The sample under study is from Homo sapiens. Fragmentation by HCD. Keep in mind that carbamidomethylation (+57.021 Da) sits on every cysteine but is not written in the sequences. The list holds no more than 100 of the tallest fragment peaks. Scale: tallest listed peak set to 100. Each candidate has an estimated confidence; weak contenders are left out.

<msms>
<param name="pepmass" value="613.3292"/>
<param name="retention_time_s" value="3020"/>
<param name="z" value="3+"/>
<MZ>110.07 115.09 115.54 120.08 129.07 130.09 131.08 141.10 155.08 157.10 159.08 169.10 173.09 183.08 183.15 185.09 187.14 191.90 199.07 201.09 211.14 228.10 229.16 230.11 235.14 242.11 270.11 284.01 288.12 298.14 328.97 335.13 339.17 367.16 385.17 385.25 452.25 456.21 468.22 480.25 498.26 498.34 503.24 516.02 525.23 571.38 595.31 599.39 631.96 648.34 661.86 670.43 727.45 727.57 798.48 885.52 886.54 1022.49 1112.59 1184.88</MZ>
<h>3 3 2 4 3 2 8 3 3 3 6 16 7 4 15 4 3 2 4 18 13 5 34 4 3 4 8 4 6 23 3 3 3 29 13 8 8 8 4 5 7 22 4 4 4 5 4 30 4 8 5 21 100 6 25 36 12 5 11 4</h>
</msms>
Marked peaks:
129.07 → internal AG
131.08 → internal AS-CO
141.10 → internal PA-CO
157.10 → internal SP-CO
159.08 → internal AS
169.10 → internal PA
173.09 → a2
183.08 → b2-H2O
185.09 → internal SP
201.09 → b2
211.14 → y2-H2O
229.16 → y2
230.11 → internal ASA
270.11 → b3-H2O
288.12 → b3
298.14 → internal PAE
367.16 → b4-H2O
385.17 → b4
385.25 → y3
456.21 → internal PAESA
480.25 → b5-H2O
498.26 → b5
498.34 → y4
595.31 → b6
599.39 → y5
648.34 → b7-H2O
661.86 → y14-H2O++
670.43 → y6
727.45 → y7
798.48 → y8
885.52 → y9
1022.49 → b11-H2O
Sequence: EASPLPAESASAGATLRPL - 0.99
Chemical formula: C79H132N22O28
Precursor error: +4.1 ppm
Cleavages seen: 13 of 18
Precursor neutral mass: 1836.966 Da